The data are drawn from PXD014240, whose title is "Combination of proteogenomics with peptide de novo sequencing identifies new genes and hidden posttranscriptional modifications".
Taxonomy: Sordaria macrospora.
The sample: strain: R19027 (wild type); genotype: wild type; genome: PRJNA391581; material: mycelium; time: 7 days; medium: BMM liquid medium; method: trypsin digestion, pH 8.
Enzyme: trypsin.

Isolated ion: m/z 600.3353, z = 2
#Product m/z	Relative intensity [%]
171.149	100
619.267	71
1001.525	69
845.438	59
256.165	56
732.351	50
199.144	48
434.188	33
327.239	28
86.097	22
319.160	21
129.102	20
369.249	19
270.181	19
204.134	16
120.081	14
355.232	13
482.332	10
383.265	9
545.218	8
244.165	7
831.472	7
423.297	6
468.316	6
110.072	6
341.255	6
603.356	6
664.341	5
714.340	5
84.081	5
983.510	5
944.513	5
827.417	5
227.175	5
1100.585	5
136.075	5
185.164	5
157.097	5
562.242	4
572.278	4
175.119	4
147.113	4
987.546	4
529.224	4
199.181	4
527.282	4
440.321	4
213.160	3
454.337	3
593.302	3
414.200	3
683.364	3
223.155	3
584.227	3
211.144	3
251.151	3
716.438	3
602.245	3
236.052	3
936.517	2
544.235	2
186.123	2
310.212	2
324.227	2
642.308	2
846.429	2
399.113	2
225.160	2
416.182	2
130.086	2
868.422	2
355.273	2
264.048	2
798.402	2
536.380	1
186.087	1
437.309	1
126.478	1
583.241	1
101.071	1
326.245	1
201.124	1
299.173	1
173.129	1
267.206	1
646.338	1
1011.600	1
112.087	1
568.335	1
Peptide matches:
1. VVGVLLGQN(+0.98)DGK (99%)
Chemical formula: C52H90N14O18; Mass error: +0.2 ppm; Protein: MPN domain-containing protein (SMACR_02307, A0A8S9A0N4); Protein's organism: Sordaria macrospora
Fragment ions: [(84.081, "imm(K-NH3)"), (86.097, "imm(L/I)"), (101.071, "imm(Q)"), (129.102, "y1-H2O"), (130.086, "y1-NH3"), (147.113, "y1"), (157.097, "int VG"), (171.149, "a2"), (185.164, "int VL-CO"), (186.087, "int GQ"), (186.123, "y2-H2O"), (199.144, "b2"), (199.181, "int LL-CO"), (204.134, "y2"), (213.160, "int VL"), (227.175, "int LL"), (256.165, "b3"), (270.181, "int GVL"), (299.173, "int LGQ"), (319.160, "y3"), (326.245, "int VLL"), (327.239, "a4"), (355.232, "b4"), (369.249, "int VGVL"), (383.265, "int GVLL"), (414.200, "int LGQN(+0.98)"), (416.182, "y4-H2O"), (434.188, "y4"), (440.321, "a5"), (468.316, "b5"), (544.235, "y5-H2O"), (545.218, "y5-NH3"), (562.242, "y5"), (602.245, "y6-NH3"), (619.267, "y6"), (714.340, "y7-H2O"), (732.351, "y7"), (827.417, "y8-H2O"), (845.438, "y8"), (944.513, "y9"), (983.510, "y10-H2O"), (1001.525, "y10"), (1100.585, "y11")]